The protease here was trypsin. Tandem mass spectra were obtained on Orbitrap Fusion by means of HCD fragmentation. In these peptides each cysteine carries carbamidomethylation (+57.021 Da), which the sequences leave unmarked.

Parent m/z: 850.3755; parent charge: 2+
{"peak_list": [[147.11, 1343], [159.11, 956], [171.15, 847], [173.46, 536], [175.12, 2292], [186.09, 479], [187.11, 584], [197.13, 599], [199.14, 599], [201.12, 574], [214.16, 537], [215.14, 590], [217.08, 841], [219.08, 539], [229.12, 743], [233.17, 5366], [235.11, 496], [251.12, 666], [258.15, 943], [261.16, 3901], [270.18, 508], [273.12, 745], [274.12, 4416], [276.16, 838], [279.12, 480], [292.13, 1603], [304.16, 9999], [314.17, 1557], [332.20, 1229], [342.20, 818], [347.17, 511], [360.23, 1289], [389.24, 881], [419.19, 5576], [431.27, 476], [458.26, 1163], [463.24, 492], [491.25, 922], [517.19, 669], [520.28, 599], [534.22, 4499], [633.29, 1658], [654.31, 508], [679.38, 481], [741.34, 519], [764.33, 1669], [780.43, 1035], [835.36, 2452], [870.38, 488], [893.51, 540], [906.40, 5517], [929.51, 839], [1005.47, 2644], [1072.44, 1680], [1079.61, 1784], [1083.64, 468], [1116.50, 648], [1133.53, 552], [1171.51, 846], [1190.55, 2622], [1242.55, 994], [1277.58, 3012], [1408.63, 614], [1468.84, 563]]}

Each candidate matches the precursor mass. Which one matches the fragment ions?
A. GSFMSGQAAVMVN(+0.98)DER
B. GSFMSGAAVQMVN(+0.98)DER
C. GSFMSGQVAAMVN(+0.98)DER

C: GSFMSGQVAAMVN(+0.98)DER. The b and y ions that match come to 12 for A, 11 for B and 14 for C.

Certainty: 0.99
Identified fragments: 304.16 y2, 419.19 y3, 906.40 y8, 534.22 y4, 274.12 b3-18, 1277.58 y12, 1005.47 y9, 1190.55 y11, 835.36 y7, 175.12 y1, 764.33 y6, 633.29 y5, 292.13 b3, 273.12 internal SGQ, 517.19 y4-17, 251.12 internal FM-28, 1116.50 y10-17, 1408.63 y13, 1133.53 y10, 219.08 internal MS, 235.11 internal SF, 279.12 internal FM, 186.09 internal GQ